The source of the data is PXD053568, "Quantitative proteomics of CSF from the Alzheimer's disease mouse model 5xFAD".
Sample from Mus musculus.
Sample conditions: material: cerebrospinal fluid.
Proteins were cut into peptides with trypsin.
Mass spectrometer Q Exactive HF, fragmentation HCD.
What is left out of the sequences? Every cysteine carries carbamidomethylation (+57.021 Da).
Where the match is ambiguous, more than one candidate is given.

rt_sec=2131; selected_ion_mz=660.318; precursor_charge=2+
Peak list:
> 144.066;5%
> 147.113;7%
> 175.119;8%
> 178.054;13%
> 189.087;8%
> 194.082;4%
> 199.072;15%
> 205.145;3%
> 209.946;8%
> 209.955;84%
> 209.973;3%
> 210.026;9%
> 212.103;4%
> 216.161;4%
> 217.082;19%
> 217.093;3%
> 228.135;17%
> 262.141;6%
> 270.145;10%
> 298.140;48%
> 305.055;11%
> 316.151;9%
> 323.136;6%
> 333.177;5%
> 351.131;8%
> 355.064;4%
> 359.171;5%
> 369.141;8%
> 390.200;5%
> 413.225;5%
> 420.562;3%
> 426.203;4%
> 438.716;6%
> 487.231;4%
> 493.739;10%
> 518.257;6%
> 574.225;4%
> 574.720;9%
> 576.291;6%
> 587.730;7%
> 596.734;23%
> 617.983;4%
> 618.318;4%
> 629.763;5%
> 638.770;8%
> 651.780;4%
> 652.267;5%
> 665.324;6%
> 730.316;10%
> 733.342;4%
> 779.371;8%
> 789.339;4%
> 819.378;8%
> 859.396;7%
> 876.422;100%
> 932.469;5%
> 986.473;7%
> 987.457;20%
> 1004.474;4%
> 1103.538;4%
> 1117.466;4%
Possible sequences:
1) DTVQPNFQQDK: almost certain, 99%
PTMs: none
Molecular formula: C56H86N16O21
Share of listed intensity explained: 52%
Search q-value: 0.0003
From protein: Prostaglandin-H2 D-isomerase (Ptgds, O09114)
Location: 28-38
Taxon: Mus musculus
Cleavage: one end was not made by the enzyme
Peak assignments: 147.113 [y1]; 189.087 [a2]; 199.072 [b2-H2O]; 212.103 [PN internal]; 217.082 [b2]; 228.135 [VQ internal]; 262.141 [y2]; 298.140 [b3-H2O]; 316.151 [b3]; 359.171 [PNF internal]; 390.200 [y3]; 426.203 [b4-H2O]; 438.716 [y7++]; 487.231 [QPNF internal]; 493.739 [y8-H2O++]; 518.257 [y4]; 665.324 [y5]; 730.316 [PNFQQD internal]; 779.371 [y6]; 859.396 [y7-NH3]; 876.422 [y7]; 986.473 [y8-H2O]; 987.457 [y8-NH3]; 1004.474 [y8]; 1103.538 [y9]